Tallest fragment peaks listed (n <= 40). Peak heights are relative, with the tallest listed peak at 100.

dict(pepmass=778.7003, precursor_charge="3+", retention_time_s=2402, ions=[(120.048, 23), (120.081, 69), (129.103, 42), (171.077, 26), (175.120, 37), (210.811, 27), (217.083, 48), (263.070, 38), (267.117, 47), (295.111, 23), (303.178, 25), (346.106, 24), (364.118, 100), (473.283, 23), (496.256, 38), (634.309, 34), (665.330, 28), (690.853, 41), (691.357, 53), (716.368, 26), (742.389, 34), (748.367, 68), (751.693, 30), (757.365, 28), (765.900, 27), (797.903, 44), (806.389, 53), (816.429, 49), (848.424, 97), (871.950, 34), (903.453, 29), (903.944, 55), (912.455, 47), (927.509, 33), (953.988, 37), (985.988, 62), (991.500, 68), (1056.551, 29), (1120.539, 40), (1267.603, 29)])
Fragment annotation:
  175.120 y1 +R
  303.178 y2 +Q
  473.283 y4 +AV
  691.357 y6 +M[Oxidation]A
  806.389 y7 +D
  991.500 y9 +GK
  496.256 y9 2+
  1120.539 y10 +E
  1267.603 y11 +F
  634.309 y11 2+
  690.853 y12 2+ +L
  748.367 y13 2+ +D
  797.903 y14 2+ +V
  848.424 y15 2+ +T
  912.455 y16 2+ +Q
  985.988 y17 2+ +F
  217.083 b2 +TD
  364.118 b3 +M[Oxidation]
  742.389 y7-CH4SO
  927.509 y9-CH4SO
  1056.551 y10-CH4SO
  716.368 y13-CH4SO 2+
  765.900 y14-CH4SO 2+
  816.429 y15-CH4SO 2+
  903.453 y16-H2O 2+
  903.944 y16-NH3 2+
  953.988 y17-CH4SO 2+
  346.106 b3-H2O
  757.365 parent-CH4SO 3+
  263.070 internal-DM[Oxidation]
  267.117 internal-M[Oxidation]F-CO
  295.111 internal-M[Oxidation]F
  120.081 imm(F)
Plausible peptides:
- TDM[Oxidation]FQTVDLFEGKDM[Oxidation]AAVQR, 99%
Cleavages seen: 15 of 19
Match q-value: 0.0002
From protein: Transgelin (TAGLN, Q01995)
Residues whose order the peaks leave open: T1-D2, G12-K13, M15-A16, A17-V18

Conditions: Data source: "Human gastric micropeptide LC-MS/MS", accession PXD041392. Species of origin: Homo sapiens. The proteins underwent trypsin digestion. The instrument was Orbitrap Fusion Lumos.